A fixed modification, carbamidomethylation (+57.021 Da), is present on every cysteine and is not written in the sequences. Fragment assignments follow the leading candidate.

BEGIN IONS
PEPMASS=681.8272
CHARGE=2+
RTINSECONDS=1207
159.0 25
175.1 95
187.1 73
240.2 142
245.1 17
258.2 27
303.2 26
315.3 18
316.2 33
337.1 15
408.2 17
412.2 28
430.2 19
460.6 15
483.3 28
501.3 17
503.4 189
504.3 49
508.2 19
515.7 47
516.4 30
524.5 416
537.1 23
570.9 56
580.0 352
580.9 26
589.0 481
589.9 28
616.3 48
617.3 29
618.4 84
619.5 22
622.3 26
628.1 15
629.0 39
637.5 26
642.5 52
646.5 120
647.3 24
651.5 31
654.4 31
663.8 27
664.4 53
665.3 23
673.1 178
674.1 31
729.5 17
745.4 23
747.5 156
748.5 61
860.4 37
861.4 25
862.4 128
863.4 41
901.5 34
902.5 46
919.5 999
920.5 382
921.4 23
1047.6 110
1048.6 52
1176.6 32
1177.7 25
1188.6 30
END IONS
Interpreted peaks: y1 175.1; b2 187.1; y2 303.2; b3 316.2; b5-H2O 483.3; b5 501.3; y4 503.4; y4+i 504.3; y9^2 524.5; y10-H2O^2 580.0; y10^2 589.0; b6 616.3; y5 618.4; y5+i 619.5; y11^2 646.5; precursor-H2O^2 673.1; y6-H2O 729.5; b7 745.4; y6 747.5; y6+i 748.5; b8 860.4; b8+i 861.4; y7 862.4; y7+i 863.4; y8-H2O 901.5; y8-NH3 902.5; y8 919.5; y8+i 920.5; y9 1047.6; y9+i 1048.6; y10 1176.6; y10+i 1177.7; b11 1188.6
ID: ADEKGDEDSLKR
ID confidence: 99%
Close rivals: nothing close
Cleavages seen: 10 of 11 | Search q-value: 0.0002

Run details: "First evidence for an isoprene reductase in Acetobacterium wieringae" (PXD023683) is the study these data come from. Experimental condition: organism: enrichment culture (Acetobacterium wieringae and Comamonas sp.); material: cells; medium: H2/bicarbonate minimal medium; treatment: isoprene; time: 10 days. Enzymatic digestion was performed using trypsin. Instrument and fragmentation method: Orbitrap Fusion Lumos, HCD. Fragment tolerance: 0.5 m/z.